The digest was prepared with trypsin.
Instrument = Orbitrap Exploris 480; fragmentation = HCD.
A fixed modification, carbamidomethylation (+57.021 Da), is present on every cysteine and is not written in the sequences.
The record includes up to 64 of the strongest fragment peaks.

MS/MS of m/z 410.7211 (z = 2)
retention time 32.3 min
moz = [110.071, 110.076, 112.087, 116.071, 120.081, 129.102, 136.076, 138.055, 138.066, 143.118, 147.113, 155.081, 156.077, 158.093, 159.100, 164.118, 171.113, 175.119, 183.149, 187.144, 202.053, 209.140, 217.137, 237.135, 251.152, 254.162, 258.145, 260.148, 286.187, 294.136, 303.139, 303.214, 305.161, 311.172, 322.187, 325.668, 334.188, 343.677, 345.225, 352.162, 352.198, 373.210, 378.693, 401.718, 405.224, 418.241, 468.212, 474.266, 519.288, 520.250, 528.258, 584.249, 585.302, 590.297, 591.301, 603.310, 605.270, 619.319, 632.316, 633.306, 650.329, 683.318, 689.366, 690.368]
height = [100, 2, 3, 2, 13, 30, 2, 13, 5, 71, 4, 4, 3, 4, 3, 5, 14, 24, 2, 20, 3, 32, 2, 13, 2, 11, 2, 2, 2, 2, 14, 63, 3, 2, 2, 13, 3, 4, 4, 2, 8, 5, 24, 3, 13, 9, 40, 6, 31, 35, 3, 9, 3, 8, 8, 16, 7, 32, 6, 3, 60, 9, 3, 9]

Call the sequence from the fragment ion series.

The precursor m/z of 410.7211 at charge 2+ translates to a neutral mass of 819.428 Da.

From the C-terminus, the y series, with water plus one proton (19.018) as its origin:
y1 175.119: +156.101 = R
y2 303.214: +128.095 = K
y3 418.241: +115.027 = D
y4 519.288: +101.047 = T
y5 650.329: +131.041 = M
From the last y ion up to MH+: 170.11 = a gap consistent with A + V, or G + L/I

Combined: <gap 170.11>MTDKR. These steps give only the mass of each gap.

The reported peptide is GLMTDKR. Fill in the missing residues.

GL weighs 170.106, for the gap of 170.11.
Peptide mass: 819.427 Da (calculated).

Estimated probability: 95%
What each peak is: 112.087 is imm R-NH3, 143.118 is a2, 158.093 is y1-NH3, 171.113 is b2, 175.119 is y1, 260.148 is y4(2+), 286.187 is y2-NH3, 303.214 is y2, 325.668 is y5(2+), 401.718 is prec-H2O(2+), 418.241 is y3, 519.288 is y4, 632.316 is y5-H2O, 633.306 is y5-NH3, 650.329 is y5